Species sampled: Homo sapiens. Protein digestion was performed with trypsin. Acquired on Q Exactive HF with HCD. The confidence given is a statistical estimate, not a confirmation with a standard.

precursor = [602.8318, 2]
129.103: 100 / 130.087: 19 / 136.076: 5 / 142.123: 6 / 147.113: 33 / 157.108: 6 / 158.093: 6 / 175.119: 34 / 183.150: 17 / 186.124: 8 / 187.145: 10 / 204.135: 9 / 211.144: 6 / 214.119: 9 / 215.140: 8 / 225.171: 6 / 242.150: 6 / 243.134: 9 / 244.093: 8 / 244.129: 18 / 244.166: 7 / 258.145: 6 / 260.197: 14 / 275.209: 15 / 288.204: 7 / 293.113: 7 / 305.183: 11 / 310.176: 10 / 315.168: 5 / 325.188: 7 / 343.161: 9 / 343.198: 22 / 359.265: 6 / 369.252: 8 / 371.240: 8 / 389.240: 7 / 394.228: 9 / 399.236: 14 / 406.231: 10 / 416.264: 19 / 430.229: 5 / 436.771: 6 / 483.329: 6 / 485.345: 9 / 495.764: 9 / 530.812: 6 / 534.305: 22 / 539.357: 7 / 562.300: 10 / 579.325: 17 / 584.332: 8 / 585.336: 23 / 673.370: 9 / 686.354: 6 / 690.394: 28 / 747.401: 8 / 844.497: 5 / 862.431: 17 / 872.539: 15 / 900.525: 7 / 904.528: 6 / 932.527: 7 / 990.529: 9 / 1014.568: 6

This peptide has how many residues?
The peptide is 11 residues long.

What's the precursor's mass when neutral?
By the relation M = (m/z − 1.00728) × 2, M is 1203.649 Da.

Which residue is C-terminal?
Residue: lysine (K).

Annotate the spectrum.
129.103 = y1-H2O, 147.113 = y1, 130.087 = y1-NH3, 862.431 = y8, 305.183 = y3, 187.145 = a2, 406.231 = y4, 990.529 = y9, 204.135 = y2, 495.764 = y9^2, 215.140 = b2, 747.401 = y7, 186.124 = y2-H2O, 686.354 = b6

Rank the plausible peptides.
1. LTKDNNLTTGK (99%)

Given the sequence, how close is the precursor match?
By calculation the m/z is 602.8302, which means an error of +2.6 ppm.